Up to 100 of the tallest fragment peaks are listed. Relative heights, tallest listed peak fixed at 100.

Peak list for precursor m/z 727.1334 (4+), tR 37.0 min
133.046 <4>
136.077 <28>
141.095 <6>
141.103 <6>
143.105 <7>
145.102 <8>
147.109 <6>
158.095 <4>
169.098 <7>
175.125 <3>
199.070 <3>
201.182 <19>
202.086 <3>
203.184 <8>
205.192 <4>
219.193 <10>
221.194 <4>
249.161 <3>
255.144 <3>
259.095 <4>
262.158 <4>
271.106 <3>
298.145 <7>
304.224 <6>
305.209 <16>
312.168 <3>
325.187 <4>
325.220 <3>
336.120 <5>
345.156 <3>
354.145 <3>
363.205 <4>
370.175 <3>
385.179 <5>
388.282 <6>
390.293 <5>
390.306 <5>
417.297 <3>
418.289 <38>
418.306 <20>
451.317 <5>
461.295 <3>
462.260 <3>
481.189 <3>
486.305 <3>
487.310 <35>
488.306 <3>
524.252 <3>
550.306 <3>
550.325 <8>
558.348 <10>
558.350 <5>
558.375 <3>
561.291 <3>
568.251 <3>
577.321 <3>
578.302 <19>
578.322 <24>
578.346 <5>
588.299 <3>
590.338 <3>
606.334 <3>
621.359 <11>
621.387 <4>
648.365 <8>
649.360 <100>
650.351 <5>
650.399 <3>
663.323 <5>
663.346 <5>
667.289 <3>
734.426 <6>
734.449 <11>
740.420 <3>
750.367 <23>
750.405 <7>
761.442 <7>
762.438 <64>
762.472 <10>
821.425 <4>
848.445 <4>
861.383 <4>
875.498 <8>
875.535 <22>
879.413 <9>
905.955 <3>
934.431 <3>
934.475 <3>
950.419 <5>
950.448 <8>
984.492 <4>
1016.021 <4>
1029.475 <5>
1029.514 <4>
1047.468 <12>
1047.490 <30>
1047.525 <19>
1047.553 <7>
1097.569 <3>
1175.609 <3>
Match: (+304.21)-LC(+57.02)ALLYGDSEK(+304.21)PAESGGSVTSR (prob. 0.99)
Modifications: an iTRAQ 8-plex tag on the N-terminus, carbamidomethylation on C2 and an iTRAQ 8-plex tag on K11; Elemental formula: C110[13C]14H205N33[15N]2O42S; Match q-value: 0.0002; Neutral mass: 2904.504 Da
Fragment assignments: y3 363.205, y4 462.260, y7 663.346, y8 750.367, y9 879.413, y10 950.448, y11 1047.490, y11^2+ 524.252, y12^2+ 740.420, y14^2+ 848.445, y15^2+ 905.955, y16^2+ 934.475, b1 418.289, b2 578.322, b3 649.360, b4 762.438, b5 875.535, y1-17 158.095, y6-18 588.299, y11-18 1029.514, a1 390.306, a2 550.325, a3 621.359, a4 734.449, PA-28 internal 141.103, PA internal 169.098, YGD internal 336.120, C(+57.02)AL internal 345.156, Y immonium 136.077, tag ion 305.209

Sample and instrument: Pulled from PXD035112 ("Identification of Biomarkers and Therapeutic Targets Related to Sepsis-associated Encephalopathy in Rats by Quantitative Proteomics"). Taxon: Rattus norvegicus. Sample details: strain: Sprague-Dawley; material: whole brain tissue; time: 24 h after surgery; mixed groups: cecal ligation and puncture sepsis and sham surgery. The enzyme used for digestion was trypsin. Spectra were acquired on TripleTOF 5600.